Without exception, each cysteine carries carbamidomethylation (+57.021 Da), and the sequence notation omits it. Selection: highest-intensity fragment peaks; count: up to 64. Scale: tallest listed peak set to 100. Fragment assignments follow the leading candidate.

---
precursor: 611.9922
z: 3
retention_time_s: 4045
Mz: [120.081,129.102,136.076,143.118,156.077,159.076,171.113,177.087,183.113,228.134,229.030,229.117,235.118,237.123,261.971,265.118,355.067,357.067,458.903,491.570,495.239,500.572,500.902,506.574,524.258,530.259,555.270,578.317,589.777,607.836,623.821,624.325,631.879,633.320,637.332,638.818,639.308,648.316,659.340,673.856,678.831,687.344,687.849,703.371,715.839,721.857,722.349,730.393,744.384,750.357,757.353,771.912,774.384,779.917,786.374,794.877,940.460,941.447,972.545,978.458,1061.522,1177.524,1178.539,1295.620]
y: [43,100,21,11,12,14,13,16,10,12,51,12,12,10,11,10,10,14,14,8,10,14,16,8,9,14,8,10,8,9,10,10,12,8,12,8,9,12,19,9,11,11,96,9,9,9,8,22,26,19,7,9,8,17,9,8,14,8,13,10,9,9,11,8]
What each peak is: 177.087 [y2 +AS], 623.821 [b11^2+], 659.340 [b12^2+ +A], 687.849 [b13^2+ +G], 779.917 [b15^2+ +IA], 159.076 [y2-H2O], 120.081 [immonium F], 624.325 [b11^2+ iso1]
Rank 1: KFGRVDVAVNCAGIAVAS, high, 90%
Elemental formula: C79H132N24O24S
Calculated mass: 1832.9567 Da
Precursor error: -1.1 ppm
Share of listed intensity explained: 23%
Bonds covered: 5 of 17
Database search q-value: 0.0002
Protein match: 3-hydroxyacyl-CoA dehydrogenase type-2 (HSD17B10, Q99714)
Protein positions: 81-98
Order taken from the database: K1-C11, I14-A15, A17-S18

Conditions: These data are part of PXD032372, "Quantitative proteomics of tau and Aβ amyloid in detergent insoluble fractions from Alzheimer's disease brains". Origin (species): Homo sapiens. Recorded for this sample: material: frontal cortex; clinical group: Alzheimer's disease. Digestion protease: Lys-N. The measurements used Orbitrap Eclipse as the mass spectrometer and HCD for fragmentation.